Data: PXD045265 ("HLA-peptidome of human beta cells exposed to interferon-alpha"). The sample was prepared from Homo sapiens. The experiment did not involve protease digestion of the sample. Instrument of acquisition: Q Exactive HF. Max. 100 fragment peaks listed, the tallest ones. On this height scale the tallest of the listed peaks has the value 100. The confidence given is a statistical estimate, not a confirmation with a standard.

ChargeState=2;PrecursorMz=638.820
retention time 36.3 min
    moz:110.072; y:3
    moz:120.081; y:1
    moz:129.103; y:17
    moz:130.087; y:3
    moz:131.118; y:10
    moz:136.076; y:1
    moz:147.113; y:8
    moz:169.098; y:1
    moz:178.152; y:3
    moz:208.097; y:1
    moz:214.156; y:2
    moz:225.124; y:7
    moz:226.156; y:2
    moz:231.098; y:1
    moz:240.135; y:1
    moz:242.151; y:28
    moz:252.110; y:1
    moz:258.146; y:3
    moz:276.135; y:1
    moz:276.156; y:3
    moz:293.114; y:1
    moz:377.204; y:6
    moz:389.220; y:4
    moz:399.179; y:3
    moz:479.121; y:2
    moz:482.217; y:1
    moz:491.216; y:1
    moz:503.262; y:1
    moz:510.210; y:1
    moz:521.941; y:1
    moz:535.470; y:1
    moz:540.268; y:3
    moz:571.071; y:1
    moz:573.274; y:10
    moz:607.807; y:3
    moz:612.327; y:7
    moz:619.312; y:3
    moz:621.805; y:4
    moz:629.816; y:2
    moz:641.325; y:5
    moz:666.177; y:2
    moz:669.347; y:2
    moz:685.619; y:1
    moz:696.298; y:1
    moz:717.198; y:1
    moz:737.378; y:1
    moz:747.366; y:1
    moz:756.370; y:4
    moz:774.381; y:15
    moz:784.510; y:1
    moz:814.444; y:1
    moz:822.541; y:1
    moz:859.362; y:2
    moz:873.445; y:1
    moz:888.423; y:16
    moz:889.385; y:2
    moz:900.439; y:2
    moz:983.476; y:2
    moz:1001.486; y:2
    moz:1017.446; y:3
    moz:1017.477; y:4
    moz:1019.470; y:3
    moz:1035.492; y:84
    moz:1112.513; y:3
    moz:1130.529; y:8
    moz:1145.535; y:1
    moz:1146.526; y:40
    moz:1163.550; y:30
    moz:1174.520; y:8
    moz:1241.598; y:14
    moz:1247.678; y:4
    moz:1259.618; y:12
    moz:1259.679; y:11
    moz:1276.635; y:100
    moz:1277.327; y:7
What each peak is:
- y1 +K, 147.113
- y2 +E, 276.156
- y3 +T, 377.204
- y4 +Y, 540.268
- y6 +HP, 774.381
- y7 +N, 888.423
- y8 +F, 1035.492
- y9 +Q, 1163.550
- b2 +IQ, 242.151
- b3 +F, 389.220
- b4 +N, 503.262
- b6 +HP, 737.378
- b7 +Y, 900.439
- b8 +T, 1001.486
- b9 +E, 1130.529
- y1-H2O, 129.103
- y1-NH3, 130.087
- y2-H2O, 258.146
- y5-H2O, 619.312
- y6-H2O, 756.370
- y8-H2O, 1017.477
- y9-H2O, 1145.535
- y9-NH3, 1146.526
- y9-H2O^2, 573.274
- b2-NH3, 225.124
- b8-H2O, 983.476
- b9-H2O, 1112.513
- a2, 214.156
- p-H2O^2, 629.816
- p, 1276.635
- internal TE, 231.098
- internal NH, 252.110
- internal QF, 276.135
- internal FNH, 399.179
- internal PYTE, 491.216
- immonium H, 110.072
- immonium F, 120.081
- immonium Y, 136.076
Best match: IQFNHPYTEK (confidence 99%)
Modified residues: none
Monoisotopic mass: 1275.6248 Da
Share of listed intensity explained: 77%
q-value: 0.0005
Taxon: Homo sapiens
Order not fixed by the main ion series: H5-P6